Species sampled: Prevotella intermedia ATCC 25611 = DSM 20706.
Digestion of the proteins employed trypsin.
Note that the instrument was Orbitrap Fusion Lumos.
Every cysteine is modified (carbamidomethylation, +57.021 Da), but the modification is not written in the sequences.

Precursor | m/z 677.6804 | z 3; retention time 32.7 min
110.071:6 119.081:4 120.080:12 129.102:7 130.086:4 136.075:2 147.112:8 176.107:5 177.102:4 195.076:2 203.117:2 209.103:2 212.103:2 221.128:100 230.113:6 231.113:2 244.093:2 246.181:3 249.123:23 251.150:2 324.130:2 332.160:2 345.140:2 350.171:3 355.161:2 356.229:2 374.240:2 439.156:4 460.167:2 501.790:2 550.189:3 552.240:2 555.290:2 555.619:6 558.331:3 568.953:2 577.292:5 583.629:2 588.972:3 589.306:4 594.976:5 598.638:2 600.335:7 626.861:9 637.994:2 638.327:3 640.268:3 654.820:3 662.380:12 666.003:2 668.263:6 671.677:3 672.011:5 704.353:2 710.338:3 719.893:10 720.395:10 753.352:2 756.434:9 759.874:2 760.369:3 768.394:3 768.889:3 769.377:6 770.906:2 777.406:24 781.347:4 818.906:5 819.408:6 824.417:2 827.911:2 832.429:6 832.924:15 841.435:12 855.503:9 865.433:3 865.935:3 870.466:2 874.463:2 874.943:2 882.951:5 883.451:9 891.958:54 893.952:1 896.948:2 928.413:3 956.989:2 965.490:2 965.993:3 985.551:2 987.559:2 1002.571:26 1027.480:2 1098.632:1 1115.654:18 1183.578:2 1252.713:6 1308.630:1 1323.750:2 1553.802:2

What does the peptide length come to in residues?
The peptide is 17 residues long.

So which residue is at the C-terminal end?
Lysine [K].

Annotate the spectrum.
y1 at 147.11, y2 at 246.18, y3 at 374.24, y5 at 600.34, y6 at 756.43, y7 at 855.50, y8 at 1002.57, y8(2+) at 501.79, y9 at 1115.65, y9(2+) at 558.33, y10 at 1252.71, y10(2+) at 626.86, y11 at 1323.75, y11(2+) at 662.38, y12(2+) at 719.89, y13 at 1553.80, y13(2+) at 777.41, y14(2+) at 841.44, y15(2+) at 891.96, y15(3+) at 594.98, y16(2+) at 965.49, b2 at 249.12, b3 at 350.17, y1-H2O at 129.10, y1-NH3 at 130.09, y3-H2O at 356.23, y8-NH3 at 985.55, y9-NH3 at 1098.63, y13-H2O(2+) at 768.39, y13-NH3(2+) at 768.89, y14-H2O(2+) at 832.43, y14-NH3(2+) at 832.92, y15-H2O(2+) at 882.95, y15-NH3(2+) at 883.45, b2-H2O at 231.11, b3-H2O at 332.16, a2 at 221.13, precursor-H2O(3+) at 671.68, precursor-NH3(3+) at 672.01, AH internal at 209.10, TQ-H2O internal at 212.10, TQ internal at 230.11, QD internal at 244.09, HL internal at 251.15, DAH internal at 324.13, TQD internal at 345.14, PEQ internal at 355.16, DDAH internal at 439.16, TQDD internal at 460.17, imm(H) at 110.07, imm(F) at 120.08, y12(2+)+i at 720.40, y16(2+)+i at 965.99

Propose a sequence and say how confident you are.
#1 TFTQDDAHLFVRPEQVK | very strong, 99%